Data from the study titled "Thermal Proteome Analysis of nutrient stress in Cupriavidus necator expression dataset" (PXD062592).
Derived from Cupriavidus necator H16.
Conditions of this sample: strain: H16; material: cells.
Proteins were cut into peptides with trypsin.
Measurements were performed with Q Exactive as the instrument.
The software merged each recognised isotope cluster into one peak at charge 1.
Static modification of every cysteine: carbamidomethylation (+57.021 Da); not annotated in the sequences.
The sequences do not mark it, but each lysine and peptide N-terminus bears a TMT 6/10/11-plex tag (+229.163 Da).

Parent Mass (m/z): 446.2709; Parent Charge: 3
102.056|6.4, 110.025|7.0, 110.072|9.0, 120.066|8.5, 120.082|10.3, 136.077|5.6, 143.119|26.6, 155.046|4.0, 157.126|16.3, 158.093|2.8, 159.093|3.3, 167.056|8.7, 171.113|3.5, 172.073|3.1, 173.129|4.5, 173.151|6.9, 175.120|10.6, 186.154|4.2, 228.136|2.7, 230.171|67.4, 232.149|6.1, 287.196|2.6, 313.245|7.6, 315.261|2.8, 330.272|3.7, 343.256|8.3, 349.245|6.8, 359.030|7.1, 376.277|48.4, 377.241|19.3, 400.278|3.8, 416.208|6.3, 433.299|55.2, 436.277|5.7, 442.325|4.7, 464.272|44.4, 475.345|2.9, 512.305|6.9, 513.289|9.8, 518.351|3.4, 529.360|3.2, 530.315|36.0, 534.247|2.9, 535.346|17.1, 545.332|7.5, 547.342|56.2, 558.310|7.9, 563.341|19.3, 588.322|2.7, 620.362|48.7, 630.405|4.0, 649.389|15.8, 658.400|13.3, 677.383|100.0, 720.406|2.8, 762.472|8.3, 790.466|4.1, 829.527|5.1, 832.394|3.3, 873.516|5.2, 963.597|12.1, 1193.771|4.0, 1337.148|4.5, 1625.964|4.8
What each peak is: 376.277 y1 +K, 433.299 y2 +G, 547.342 y3 +N, 377.241 b1 +F, 464.272 b2 +S, 563.341 b3 +V, 620.362 b4 +G, 677.383 b5 +G, 790.466 b6 +I, 530.315 y3-NH3, 545.332 b3-H2O, 349.245 a1, 436.277 a2, 535.346 a3, 649.389 a5, 762.472 a6, 143.119 int GI-CO, 171.113 int GI, 172.073 int NG, 228.136 int IN, 120.082 immonium F, 230.171 intact tag
Suggested sequence: FSVGGINGK
Estimated confidence: 99%
Modifications: only the fixed ones
Elemental formula: C55[13C]8H103N13[15N]2O16
Monoisotopic mass: 1335.7916 Da
Cleavages seen: 8 of 8
Source protein: DoxX family protein (H16_A1579, Q0KBB0)
Protein positions: 129-137
Neutral mass: 1335.791 Da